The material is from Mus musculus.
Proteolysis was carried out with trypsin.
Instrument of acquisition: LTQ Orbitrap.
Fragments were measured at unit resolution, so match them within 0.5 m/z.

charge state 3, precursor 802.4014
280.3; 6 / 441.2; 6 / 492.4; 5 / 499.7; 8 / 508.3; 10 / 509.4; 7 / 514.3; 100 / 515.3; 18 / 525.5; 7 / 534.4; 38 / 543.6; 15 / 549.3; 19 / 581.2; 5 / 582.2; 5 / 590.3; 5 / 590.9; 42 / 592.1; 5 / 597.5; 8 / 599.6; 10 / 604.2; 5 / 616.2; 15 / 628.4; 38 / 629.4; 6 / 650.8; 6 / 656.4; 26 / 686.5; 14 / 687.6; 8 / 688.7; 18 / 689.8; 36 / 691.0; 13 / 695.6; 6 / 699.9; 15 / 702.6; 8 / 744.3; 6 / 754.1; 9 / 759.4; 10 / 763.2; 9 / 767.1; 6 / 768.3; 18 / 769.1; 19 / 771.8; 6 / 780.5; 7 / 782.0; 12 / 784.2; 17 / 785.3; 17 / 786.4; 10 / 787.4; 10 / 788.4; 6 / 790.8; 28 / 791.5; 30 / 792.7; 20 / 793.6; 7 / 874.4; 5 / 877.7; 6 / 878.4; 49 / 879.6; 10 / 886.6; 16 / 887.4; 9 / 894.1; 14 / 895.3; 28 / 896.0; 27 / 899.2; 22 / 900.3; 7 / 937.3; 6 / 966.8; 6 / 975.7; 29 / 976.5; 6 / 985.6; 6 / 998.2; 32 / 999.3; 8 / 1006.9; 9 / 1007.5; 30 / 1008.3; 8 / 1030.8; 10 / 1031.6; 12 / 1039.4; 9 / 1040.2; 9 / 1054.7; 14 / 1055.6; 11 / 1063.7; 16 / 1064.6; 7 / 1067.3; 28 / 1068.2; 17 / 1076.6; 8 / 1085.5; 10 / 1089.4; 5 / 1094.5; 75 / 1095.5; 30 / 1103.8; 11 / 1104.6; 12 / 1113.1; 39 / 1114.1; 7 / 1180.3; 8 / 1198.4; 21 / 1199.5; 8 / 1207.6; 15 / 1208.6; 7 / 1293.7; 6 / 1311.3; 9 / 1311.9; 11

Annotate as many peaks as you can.
514.3 [y4], 628.4 [y5], 791.5 [y6], 878.4 [y7], 1007.5 [y8], 1094.5 [y9], 1207.6 [y10], 604.2 [y10²⁺], 754.1 [y13²⁺], 896.0 [y16²⁺], 975.7 [y17²⁺], 1039.4 [y18²⁺], 616.2 [b5], 899.2 [b8], 1085.5 [b10], 543.6 [b10²⁺], 656.4 [b12²⁺], 699.9 [b13²⁺], 1063.7 [b19²⁺], 1113.1 [b20²⁺], 1076.6 [y9-H2O], 886.6 [y16-H2O²⁺], 534.4 [b10-H2O²⁺], 590.9 [b11-H2O²⁺], 1293.7 [b12-H2O], 691.0 [b13-H2O²⁺], 1054.7 [b19-H2O²⁺], 515.3 [y4 isotope], 629.4 [y5 isotope], 879.6 [y7 isotope], 900.3 [b8 isotope], 1008.3 [y8 isotope], 1095.5 [y9 isotope], 1208.6 [y10 isotope]

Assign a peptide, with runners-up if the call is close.
1) TPEQC[+57.0215]PSVVSLLSESYNPHVR[+6.0201], high, 99%

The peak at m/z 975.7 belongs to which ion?
m/z 975.7, ion y17²⁺, the last 17 residues (CPSVVSLLSESYNPHVR), charge 2+.

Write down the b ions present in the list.
b5, b8, b10, b12, b13, b19 and b20.

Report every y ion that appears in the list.
y4, y5, y6, y7, y8, y9, y10, y13, y16, y17 and y18.

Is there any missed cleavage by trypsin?
Missed cleavages: none.